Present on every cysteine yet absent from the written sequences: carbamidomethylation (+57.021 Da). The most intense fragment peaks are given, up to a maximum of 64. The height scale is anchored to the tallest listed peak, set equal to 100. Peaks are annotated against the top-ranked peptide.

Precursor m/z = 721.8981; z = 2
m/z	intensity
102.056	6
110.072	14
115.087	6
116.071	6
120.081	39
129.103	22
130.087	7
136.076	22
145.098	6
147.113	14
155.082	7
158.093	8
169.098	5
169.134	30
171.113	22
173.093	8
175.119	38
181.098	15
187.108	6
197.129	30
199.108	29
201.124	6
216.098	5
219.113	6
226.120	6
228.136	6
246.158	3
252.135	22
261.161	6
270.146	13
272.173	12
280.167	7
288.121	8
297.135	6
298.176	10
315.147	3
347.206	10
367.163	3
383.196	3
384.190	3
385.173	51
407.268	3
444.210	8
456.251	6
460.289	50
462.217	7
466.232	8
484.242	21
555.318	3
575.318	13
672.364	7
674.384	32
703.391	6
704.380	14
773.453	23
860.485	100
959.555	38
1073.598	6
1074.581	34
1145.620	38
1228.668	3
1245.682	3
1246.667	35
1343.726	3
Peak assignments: 175.119 = y1 +R, 246.158 = y2 +A, 347.206 = y3 +T, 460.289 = y4 +L, 575.318 = y5 +D, 674.384 = y6 +V, 773.453 = y7 +V, 860.485 = y8 +S, 959.555 = y9 +V, 1074.581 = y10 +N[+0.9840], 1145.620 = y11 +A, 1246.667 = y12 +T, 1343.726 = y13 +P, 672.364 = y13(2+), 197.129 = b2 +VP, 298.176 = b3 +T, 484.242 = b5 +AN[+0.9840], 158.093 = y1-NH3, 280.167 = b3-H2O, 466.232 = b5-H2O, 169.134 = a2, 145.098 = int(TA-CO), 155.082 = int(TA-H2O), 169.098 = int(VS-H2O), 171.113 = int(PT-CO), 173.093 = int(TA), 181.098 = int(PT-H2O), 187.108 = int(VS), 199.108 = int(PT), 252.135 = int(PTA-H2O), 270.146 = int(PTA), 288.121 = int(TAN[+0.9840]), 385.173 = int(PTAN[+0.9840])
ID: VPTAN[+0.9840]VSVVDLTAR
Match probability: 99%
Molecular formula: C62H107N17O22
Monoisotopic mass: 1441.7777 Da
Precursor error: +2.8 ppm
Matched intensity: 73%
Bond coverage: 13 of 13
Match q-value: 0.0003
From protein: Glyceraldehyde-3-phosphate dehydrogenase (gpd-1, P54118)
Protein's organism: Neurospora crassa
Observed mass: 1441.782 Da
Order taken from the database: none

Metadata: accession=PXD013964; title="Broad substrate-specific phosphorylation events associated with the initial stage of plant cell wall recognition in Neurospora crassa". organism=Neurospora crassa. The enzyme used for digestion was trypsin. MS/MS acquired on Q Exactive.